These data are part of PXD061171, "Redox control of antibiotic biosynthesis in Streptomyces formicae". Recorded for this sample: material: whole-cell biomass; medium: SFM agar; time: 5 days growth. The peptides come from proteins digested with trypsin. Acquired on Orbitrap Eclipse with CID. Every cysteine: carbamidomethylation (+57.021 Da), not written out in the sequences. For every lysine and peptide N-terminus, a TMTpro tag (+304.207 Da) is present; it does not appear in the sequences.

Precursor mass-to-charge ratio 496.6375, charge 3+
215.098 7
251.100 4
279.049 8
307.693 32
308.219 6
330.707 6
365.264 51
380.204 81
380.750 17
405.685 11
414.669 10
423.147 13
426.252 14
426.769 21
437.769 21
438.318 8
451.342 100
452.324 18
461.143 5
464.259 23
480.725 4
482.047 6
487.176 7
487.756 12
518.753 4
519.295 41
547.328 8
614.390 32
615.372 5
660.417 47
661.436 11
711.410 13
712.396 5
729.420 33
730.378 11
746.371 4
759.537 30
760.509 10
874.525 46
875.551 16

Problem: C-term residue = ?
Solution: Lysine, written K.

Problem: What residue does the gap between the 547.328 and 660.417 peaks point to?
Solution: The gap equals 113.089 and corresponds to leucine or isoleucine (L/I), which has a residue mass of 113.084.

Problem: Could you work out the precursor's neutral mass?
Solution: The calculation (m/z − 1.00728) × 3 returns 1486.891 Da.

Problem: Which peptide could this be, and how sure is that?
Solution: LELVDYK
ID confidence: confident

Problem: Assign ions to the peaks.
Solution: y2++ 307.693, b2 547.328, y2 614.390, b3 660.417, y3-H2O 711.410, y3-NH3 712.396, y3 729.420, b5 874.525

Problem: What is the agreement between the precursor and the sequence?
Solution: The calculated m/z equals 496.6370; accordingly, the error equals +1.0 ppm.